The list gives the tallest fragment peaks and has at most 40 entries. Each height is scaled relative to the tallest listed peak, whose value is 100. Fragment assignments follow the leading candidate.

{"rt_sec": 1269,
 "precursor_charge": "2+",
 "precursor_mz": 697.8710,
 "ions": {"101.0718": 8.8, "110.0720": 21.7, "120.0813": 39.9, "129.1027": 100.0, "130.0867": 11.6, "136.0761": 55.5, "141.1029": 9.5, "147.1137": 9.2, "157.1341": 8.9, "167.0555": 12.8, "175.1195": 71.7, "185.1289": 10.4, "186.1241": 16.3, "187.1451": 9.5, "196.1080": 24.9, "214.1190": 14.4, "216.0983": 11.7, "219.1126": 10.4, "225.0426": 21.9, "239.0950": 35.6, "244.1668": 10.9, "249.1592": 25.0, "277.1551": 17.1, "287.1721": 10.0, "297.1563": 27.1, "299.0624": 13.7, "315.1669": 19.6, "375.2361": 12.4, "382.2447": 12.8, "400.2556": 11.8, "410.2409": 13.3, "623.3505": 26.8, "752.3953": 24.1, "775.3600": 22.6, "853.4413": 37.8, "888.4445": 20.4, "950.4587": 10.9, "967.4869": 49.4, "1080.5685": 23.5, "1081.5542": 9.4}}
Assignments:
- 120.0813: immonium F
- 129.1027: a1
- 175.1195: y1
- 186.1241: a2
- 196.1080: b2-H2O
- 214.1190: b2
- 216.0983: int NT
- 287.1721: a3
- 297.1563: b3-H2O
- 315.1669: b3
- 375.2361: y3
- 410.2409: b4-H2O
- 623.3505: y5
- 752.3953: y6
- 853.4413: y7
- 950.4587: y8-NH3
- 967.4869: y8
- 1080.5685: y9
Top hit: (fo)-KGTLNTETFTVR
Confidence: 0.40
Next best: K(fo)GTLNTETFTVR (0.35); something unlisted (0.25)

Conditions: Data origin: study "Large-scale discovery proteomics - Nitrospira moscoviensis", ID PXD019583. Source organism: Nitrospira moscoviensis. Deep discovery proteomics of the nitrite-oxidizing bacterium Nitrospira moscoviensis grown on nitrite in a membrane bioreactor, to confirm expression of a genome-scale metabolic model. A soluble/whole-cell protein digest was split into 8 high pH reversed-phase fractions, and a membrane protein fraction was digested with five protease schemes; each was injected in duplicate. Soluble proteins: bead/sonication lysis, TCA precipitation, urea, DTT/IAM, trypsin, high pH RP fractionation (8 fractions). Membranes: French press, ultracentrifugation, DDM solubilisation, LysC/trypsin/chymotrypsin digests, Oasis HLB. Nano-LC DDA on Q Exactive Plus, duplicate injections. Sample details: strain: M-1; genome: NZ_CP011801.1; material: cells; medium: NOB mineral salts medium with nitrite; setting: membrane bioreactor, steady state; extract: membrane protein fraction (DDM solubilised). Digestion was done with trypsin.